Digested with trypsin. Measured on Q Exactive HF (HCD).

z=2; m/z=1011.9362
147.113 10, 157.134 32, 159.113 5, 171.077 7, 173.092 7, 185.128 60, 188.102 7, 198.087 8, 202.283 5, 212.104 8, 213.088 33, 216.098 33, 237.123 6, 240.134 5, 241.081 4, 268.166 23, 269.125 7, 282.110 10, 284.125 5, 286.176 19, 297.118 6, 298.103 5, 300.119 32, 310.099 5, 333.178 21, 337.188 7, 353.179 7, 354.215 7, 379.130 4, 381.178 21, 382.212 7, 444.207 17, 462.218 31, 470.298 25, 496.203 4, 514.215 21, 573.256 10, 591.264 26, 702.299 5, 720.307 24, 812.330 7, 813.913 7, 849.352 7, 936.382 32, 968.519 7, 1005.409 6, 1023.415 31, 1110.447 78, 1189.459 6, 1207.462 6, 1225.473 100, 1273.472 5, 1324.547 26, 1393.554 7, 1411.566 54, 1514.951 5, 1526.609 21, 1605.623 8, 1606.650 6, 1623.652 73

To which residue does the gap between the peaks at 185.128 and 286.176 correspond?
The peaks are 101.048 apart, matching threonine (T) with residue mass 101.048.

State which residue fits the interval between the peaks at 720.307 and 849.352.
A gap of 129.045 fits glutamate (E), residue mass 129.043.

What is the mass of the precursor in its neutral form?
Computed: 2021.858 Da. Method: (m/z − 1.00728) × 2.

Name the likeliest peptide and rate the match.
IATNPDSVDSSSEEEEGEK
Estimated probability: 0.99

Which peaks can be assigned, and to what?
147.113 [y1] | 157.134 [a2] | 173.092 [internal AT] | 185.128 [b2] | 188.102 [internal TN-CO] | 198.087 [internal TN-H2O] | 212.104 [internal NP] | 213.088 [internal PD] | 216.098 [internal TN] | 268.166 [b3-H2O] | 282.110 [internal PDS-H2O] | 286.176 [b3] | 300.119 [internal PDS] | 333.178 [y3] | 382.212 [b4-H2O] | 444.207 [y4-H2O] | 462.218 [y4] | 514.215 [internal PDSVD] | 573.256 [y5-H2O] | 591.264 [y5] | 702.299 [y6-H2O] | 720.307 [y6] | 812.330 [y15^2] | 849.352 [y7] | 936.382 [y8] | 1005.409 [y9-H2O] | 1023.415 [y9] | 1110.447 [y10] | 1207.462 [y11-H2O] | 1225.473 [y11] | 1324.547 [y12] | 1393.554 [y13-H2O] | 1411.566 [y13] | 1526.609 [y14] | 1623.652 [y15]

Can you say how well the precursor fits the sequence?
The calculated m/z equals 1011.9347; accordingly, the error equals +1.4 ppm.

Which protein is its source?
UP6 (AXX17_At1g17500, A0A178WKQ2), residues 57 to 75 (other genes whose proteins hold it: 3).

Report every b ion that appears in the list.
b2 and b3.